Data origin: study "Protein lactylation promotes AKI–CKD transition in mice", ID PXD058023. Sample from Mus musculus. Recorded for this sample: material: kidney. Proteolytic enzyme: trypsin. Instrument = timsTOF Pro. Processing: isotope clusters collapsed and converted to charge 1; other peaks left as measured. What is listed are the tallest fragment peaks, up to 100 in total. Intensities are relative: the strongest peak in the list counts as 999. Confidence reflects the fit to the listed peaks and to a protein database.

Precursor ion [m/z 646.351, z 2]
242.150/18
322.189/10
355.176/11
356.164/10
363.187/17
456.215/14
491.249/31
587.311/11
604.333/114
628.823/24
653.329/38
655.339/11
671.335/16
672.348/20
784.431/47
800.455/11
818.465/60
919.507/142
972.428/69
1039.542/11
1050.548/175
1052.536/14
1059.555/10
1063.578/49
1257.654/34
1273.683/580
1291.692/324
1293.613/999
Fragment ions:
363.187,y3 +ESK
491.249,y4 +Q
604.333,y5 +L
818.465,y6 +K[hydroxyisobutyryl]
919.507,y7 +T
1050.548,y8 +M
242.150,b2 +QL
587.311,y5-NH3
800.455,y6-H2O
355.176,b3-H2O
356.164,b3-NH3
671.335,b5-NH3
784.431,b6-NH3
1291.692,p
Best candidate: QLMTK[hydroxyisobutyryl]LQESK
Confidence: 90%
Formula: C55H98N14O19S; Calculated mass: 1290.6853 Da; Matched intensity: 34%; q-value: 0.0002; Protein: UDP-glucuronosyltransferase (Ugt2b37, Q8VCN3); Protein's organism: Mus musculus; Neutral mass: 1290.687 Da; Stretches of unproven order: Q1-L2, E8-K10